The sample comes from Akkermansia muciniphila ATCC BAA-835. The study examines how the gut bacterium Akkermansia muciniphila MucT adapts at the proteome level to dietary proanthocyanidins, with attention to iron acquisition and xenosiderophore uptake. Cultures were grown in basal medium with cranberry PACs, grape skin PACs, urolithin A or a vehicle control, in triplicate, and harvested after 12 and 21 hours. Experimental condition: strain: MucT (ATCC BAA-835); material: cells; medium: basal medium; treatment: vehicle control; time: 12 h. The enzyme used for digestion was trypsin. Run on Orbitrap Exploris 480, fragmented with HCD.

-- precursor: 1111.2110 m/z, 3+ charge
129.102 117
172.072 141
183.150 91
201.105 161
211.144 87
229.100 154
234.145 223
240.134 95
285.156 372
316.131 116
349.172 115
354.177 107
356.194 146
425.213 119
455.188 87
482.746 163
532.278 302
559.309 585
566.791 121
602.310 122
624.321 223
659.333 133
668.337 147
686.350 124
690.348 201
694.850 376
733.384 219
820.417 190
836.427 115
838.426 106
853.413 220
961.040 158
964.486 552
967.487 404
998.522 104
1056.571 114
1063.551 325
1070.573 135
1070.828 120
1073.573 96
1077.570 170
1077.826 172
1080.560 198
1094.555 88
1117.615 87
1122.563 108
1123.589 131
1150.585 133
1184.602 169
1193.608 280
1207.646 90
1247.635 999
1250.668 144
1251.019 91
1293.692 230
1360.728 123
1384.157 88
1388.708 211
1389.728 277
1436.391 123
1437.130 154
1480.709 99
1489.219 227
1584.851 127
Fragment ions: y7 = 733.384, y8 +S = 820.417, y9 +F = 967.487, y10 +I = 1080.560, b2 +NG = 172.072, b3 +L = 285.156, b4 +A = 356.194, y5-NH3 = 532.278, y10-NH3 = 1063.551
Leading candidate: NGLAPLNCDEHTLEQLQNNFIFSPSSSVTR
Estimated probability: 60%
Not ruled out: none of these (confidence 40%)